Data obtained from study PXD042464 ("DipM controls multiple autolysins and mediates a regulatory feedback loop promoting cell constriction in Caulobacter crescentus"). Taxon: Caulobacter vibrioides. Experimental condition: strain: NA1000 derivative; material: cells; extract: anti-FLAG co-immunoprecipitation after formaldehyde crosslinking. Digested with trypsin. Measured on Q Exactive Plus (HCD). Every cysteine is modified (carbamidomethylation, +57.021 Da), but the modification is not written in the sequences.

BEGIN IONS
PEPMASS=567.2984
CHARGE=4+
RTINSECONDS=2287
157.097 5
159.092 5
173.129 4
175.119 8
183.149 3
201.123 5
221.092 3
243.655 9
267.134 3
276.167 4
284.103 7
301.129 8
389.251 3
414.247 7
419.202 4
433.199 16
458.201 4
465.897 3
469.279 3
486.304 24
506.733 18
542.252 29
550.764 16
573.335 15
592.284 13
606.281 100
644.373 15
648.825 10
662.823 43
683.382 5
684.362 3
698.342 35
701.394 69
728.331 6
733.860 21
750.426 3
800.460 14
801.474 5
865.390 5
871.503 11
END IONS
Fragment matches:
175.119 y1 +R
276.167 y2 +T
389.251 y3 +I
486.304 y4 +P
243.655 y4++
573.335 y5 +S
644.373 y6 +A
701.394 y7 +G
800.460 y8 +V
871.503 y9 +A
458.201 b4
728.331 b8
865.390 b9 +H
433.199 b9++
506.733 b10++ +F
542.252 b11++ +A
606.281 b12++ +Q
662.823 b13++ +I
698.342 b14++ +A
465.897 b14+++
733.860 b15++ +A
469.279 y4-NH3
683.382 y7-H2O
684.362 y7-NH3
221.092 b4-NH3++
157.097 int VG
Suggested sequence: RDADAAAGHFAQIAAVGASPITR 99%
Modified residues: none
Molecular formula: C97H156N32O31
Error: +1.4 ppm
Source protein: Soluble lytic murein transglycosylase SdpA (sdpA, A0A0H3C7P1)
Location: 354-376
Protein's organism: Caulobacter vibrioides